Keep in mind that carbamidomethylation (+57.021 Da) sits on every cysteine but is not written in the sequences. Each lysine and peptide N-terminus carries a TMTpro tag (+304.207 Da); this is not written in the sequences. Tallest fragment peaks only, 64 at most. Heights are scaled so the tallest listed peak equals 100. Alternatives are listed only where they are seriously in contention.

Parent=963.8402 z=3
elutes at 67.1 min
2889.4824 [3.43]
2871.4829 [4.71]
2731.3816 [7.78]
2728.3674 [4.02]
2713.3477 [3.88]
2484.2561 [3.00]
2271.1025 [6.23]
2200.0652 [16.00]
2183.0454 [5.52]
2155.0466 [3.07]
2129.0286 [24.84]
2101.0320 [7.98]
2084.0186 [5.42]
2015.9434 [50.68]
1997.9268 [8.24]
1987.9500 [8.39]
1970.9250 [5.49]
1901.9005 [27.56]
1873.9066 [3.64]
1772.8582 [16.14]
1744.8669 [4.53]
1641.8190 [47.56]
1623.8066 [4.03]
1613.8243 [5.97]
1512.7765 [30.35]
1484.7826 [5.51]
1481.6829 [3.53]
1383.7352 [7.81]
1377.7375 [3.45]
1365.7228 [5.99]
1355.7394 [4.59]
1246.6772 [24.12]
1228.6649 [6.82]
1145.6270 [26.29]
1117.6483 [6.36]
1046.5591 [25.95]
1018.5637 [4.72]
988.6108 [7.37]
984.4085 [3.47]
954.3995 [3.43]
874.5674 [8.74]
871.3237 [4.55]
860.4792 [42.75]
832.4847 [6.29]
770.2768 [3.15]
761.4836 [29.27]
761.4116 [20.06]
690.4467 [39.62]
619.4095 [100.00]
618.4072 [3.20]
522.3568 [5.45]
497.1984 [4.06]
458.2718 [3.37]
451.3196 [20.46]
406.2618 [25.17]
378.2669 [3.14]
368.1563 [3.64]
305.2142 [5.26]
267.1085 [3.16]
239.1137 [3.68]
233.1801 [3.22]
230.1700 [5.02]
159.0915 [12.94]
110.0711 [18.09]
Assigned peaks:
110.0711,imm H
159.0915,imm W
239.1137,int(TH)
267.1085,int(HE)
305.2142,tag ion
368.1563,int(THE)
378.2669,a1
406.2618,b1
451.3196,y1
497.1984,int(THEE)
522.3568,y2
619.4095,y3
690.4467,y4
761.4116,b5
761.4836,y5
832.4847,a6
860.4792,b6
874.5674,y6
988.6108,y7
1018.5637,a7
1046.5591,b7
1117.6483,y8
1145.6270,b8
1228.6649,b9-H2O
1246.6772,b9
1355.7394,a10
1365.7228,b10-H2O
1377.7375,y10
1383.7352,b10
1484.7826,a11
1512.7765,b11
1613.8243,a12
1623.8066,b12-H2O
1641.8190,b12
1744.8669,a13
1772.8582,b13
1873.9066,a14
1901.9005,b14
1987.9500,a15
1997.9268,b15-H2O
2015.9434,b15
2101.0320,a16
2129.0286,b16
2183.0454,b17-NH3
2200.0652,b17
2271.1025,b18
2484.2561,y20
Best match: TPSGNVWVTHEEMENLAAPAK
Assignment confidence: 0.99
Other possibilities: none close
Modified residues: only the fixed ones
Monoisotopic mass: 2888.4988 Da
Precursor error: -0.0 ppm
Bond coverage: 17 of 20
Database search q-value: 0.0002
Protein's organism: Rattus norvegicus
Neutral mass: 2888.499 Da
Order not shown by the fragments: P2-N5

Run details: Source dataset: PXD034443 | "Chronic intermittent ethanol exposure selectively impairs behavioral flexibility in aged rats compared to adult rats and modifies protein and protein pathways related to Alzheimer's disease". The sample is from Rattus norvegicus. Conditions of this sample: material: hippocampus; time: aged (70 weeks old at start); tmt mix: ethanol gavage and water gavage rats; fraction: 23. Peptides were produced with trypsin as the protease. Instrument of acquisition: Q Exactive HF.